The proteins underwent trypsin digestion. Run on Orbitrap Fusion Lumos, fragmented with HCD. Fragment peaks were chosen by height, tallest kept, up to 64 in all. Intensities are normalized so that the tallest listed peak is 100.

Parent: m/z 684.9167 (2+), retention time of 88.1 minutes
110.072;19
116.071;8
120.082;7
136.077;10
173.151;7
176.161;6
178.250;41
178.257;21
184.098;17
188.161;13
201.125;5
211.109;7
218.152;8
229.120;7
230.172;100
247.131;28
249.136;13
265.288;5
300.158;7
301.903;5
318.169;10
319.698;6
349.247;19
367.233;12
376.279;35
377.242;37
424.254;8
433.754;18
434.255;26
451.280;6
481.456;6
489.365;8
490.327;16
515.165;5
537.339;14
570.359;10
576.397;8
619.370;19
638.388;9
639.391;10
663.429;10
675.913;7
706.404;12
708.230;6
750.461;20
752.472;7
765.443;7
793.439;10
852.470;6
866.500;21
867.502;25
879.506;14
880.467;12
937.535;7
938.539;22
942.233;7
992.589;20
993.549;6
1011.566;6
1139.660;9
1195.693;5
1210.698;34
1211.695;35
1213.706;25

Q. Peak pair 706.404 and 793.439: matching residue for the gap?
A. The spacing comes out at 87.035. That corresponds to serine (S), residue mass 87.032.

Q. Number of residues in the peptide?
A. Peptide length = 8 residues.

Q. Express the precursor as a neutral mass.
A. M = (m/z − 1.00728) × 2 = 1367.819 Da.

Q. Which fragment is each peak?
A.
376.279,y1+
489.365,y2+
576.397,y3+
663.429,y4+
750.461,y5+
879.506,y6+
992.589,y7+
377.242,b1+
490.327,b2+
619.370,b3+
706.404,b4+
793.439,b5+
880.467,b6+
993.549,b7+
349.247,a1+
765.443,a5+
852.470,a6+
675.913,p-H2O++
120.082,immonium F
230.172,intact tag

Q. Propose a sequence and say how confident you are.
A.
1. [+229.1629]-FLESSSLK[+229.1629] (99%)

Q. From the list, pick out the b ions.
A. b1, b2, b3, b4, b5, b6 and b7.

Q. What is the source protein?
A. Metal dependent phosphohydrolase (Dhaf_2464, B8FU78), residues 89 to 96.

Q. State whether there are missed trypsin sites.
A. No, none.